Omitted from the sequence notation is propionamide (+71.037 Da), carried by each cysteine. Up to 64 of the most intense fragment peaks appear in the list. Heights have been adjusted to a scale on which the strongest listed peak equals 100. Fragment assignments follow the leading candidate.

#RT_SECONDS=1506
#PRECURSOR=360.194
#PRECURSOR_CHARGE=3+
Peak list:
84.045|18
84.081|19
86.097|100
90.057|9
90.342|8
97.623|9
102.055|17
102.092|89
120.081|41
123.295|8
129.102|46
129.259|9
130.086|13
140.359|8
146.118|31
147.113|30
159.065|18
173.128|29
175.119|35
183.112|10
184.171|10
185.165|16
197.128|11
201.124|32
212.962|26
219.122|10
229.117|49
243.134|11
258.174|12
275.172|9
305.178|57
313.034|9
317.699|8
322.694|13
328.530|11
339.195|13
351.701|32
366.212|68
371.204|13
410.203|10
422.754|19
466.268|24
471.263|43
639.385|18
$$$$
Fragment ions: imm L/I at 86.10 | y6++ at 366.21 | y1 at 175.12 | y8++ at 466.27 | y7++ at 422.75 | imm E-H2O at 84.05 | imm E at 102.06 | y5++ at 322.69 | y4++ at 258.17
Peptide call: M[+15.9949]SISEALRR (confidence 0.99)
Molecular formula: C43H79N15O15S
Intensity explained: 29%
Bonds covered: 6 of 8
Source protein: Epiplakin 1 (EPPK1, A0A3Q1LMV9)

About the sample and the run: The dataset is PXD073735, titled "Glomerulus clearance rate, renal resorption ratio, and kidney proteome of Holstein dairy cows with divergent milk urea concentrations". The sample is from Bos taurus. The sample: strain: German Holstein; material: kidney cortex and medulla; medium: total mixed ration, 15% crude protein. The proteins had been digested by trypsin. Acquisition instrument: Q Exactive HF.